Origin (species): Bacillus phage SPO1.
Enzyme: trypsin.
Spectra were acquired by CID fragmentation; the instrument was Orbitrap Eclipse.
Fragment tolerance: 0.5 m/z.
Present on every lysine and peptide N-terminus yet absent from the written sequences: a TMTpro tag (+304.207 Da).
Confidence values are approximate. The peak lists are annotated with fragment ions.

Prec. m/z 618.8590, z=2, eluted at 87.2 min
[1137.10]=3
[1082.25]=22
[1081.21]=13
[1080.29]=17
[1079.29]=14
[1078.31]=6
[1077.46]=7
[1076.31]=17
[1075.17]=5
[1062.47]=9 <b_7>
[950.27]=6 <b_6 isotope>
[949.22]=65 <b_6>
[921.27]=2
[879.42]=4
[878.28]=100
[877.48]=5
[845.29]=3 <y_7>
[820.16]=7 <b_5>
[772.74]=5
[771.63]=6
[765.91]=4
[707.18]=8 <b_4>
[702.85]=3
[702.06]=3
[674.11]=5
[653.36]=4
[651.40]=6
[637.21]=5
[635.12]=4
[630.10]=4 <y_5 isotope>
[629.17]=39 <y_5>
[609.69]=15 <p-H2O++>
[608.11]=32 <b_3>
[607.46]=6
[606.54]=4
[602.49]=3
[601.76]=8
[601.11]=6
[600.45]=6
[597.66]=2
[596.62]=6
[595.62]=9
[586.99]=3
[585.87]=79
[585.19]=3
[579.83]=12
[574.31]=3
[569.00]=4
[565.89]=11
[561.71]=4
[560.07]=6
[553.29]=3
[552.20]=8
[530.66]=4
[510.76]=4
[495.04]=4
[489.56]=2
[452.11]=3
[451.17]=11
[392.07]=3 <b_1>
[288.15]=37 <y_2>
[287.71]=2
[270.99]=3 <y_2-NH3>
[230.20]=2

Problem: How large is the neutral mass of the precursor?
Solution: The value is 1235.703 Da, the product of (m/z − 1.00728) and 2.

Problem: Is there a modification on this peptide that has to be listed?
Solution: No, nothing to report.

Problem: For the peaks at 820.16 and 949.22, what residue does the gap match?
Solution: A residue mass of 129.04, that of glutamate (E), matches the observed gap of 129.06.

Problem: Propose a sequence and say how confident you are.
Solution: STDVLEIR [confident, 98%]

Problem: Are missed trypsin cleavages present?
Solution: It has none.

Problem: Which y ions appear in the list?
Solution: y2, y5 and y7.